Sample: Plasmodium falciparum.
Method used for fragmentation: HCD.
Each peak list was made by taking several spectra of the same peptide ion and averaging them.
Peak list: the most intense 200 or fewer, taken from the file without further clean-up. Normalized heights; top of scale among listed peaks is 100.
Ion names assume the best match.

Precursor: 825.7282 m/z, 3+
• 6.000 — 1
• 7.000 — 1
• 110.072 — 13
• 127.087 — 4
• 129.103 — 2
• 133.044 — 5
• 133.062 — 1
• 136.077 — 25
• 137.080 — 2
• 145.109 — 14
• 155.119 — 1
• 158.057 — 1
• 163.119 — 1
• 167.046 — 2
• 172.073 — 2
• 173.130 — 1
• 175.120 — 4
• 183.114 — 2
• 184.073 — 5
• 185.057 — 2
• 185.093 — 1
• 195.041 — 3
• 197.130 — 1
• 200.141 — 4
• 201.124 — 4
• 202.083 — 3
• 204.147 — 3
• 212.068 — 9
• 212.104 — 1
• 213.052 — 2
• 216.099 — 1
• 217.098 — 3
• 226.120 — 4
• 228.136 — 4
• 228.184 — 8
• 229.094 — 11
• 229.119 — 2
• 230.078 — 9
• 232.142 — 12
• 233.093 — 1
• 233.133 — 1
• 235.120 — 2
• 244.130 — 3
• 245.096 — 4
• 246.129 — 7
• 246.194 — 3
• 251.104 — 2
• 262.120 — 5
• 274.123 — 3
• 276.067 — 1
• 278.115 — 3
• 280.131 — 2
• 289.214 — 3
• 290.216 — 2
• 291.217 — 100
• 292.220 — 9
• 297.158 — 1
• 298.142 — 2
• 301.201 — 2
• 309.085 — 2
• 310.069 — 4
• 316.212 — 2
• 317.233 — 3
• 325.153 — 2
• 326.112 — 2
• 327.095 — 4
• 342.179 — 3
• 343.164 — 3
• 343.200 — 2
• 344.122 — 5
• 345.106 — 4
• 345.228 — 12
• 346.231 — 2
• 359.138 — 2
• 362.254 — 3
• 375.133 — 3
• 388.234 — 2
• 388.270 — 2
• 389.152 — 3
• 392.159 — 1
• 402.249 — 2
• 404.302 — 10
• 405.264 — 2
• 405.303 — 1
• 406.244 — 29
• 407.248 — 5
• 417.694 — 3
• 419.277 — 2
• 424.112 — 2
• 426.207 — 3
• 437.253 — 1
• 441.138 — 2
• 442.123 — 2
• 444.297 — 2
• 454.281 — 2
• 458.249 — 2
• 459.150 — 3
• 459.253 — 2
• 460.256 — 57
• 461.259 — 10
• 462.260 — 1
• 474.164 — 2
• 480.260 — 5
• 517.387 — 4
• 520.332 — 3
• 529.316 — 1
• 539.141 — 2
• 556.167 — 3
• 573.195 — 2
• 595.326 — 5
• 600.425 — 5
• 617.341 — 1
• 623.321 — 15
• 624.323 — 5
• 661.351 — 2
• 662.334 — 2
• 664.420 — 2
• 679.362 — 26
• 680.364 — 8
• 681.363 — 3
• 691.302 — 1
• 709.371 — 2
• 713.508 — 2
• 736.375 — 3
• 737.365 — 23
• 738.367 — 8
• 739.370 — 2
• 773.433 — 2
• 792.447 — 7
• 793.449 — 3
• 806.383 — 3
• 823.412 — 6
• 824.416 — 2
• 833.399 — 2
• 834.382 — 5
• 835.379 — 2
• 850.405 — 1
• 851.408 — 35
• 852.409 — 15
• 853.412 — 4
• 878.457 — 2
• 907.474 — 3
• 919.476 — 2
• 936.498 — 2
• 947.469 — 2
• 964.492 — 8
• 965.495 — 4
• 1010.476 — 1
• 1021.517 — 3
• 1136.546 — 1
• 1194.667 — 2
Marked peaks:
m/z 291.22: y1
m/z 406.24: y2
m/z 679.36: y4
m/z 792.45: y5
m/z 907.47: y6
m/z 1021.52: y7
m/z 1136.55: y8
m/z 232.14: b1
m/z 345.23: b2
m/z 460.26: b3
m/z 623.32: b4
m/z 737.37: b5
m/z 851.41: b6
m/z 964.49: b7
m/z 388.23: y2-H2O
m/z 661.35: y4-H2O
m/z 662.33: y4-NH3
m/z 833.40: b6-H2O
m/z 834.38: b6-NH3
m/z 947.47: b7-NH3
m/z 204.15: a1
m/z 317.23: a2
m/z 595.33: a4
m/z 709.37: a5
m/z 823.41: a6
m/z 936.50: a7
m/z 200.14: NI-CO internal
m/z 201.12: ID-CO internal
m/z 202.08: ND-CO internal
m/z 228.14: NI internal
m/z 229.09: NN internal
m/z 229.12: ID internal
m/z 230.08: ND internal
m/z 246.13: IC(+57.02)-CO internal
m/z 262.12: FN internal
m/z 274.12: IC(+57.02) internal
m/z 278.12: YN internal
m/z 342.18: NNI internal
m/z 343.16: NDI internal
m/z 344.12: NND internal
m/z 345.11: DND internal
m/z 389.15: DIC(+57.02) internal
m/z 392.16: YNN internal
m/z 459.15: NDND internal
m/z 133.04: immonium C(cam)
m/z 136.08: immonium Y
m/z 145.11: cleaved tag
m/z 137.08: immonium Y isotope
m/z 292.22: y1 isotope
m/z 346.23: b2 isotope
m/z 407.25: y2 isotope
m/z 461.26: b3 isotope
m/z 462.26: b3 2nd isotope
m/z 624.32: b4 isotope
m/z 680.36: y4 isotope
m/z 681.36: y4 2nd isotope
m/z 738.37: b5 isotope
m/z 739.37: b5 2nd isotope
m/z 793.45: y5 isotope
m/z 824.42: a6 isotope
m/z 835.38: b6-NH3 isotope
m/z 852.41: b6 isotope
m/z 853.41: b6 2nd isotope
m/z 965.50: b7 isotope
First choice: (+144.10)-SIDYNNIFNNDNDIC(+57.02)IDK(+144.10)
Confidence: 99%
Formula: C100[13C]6H163N27[15N]2O37S
Intensity explained: 72%
Cleavages seen: 14 of 17
Order taken from the database: F8-N10, C15-I16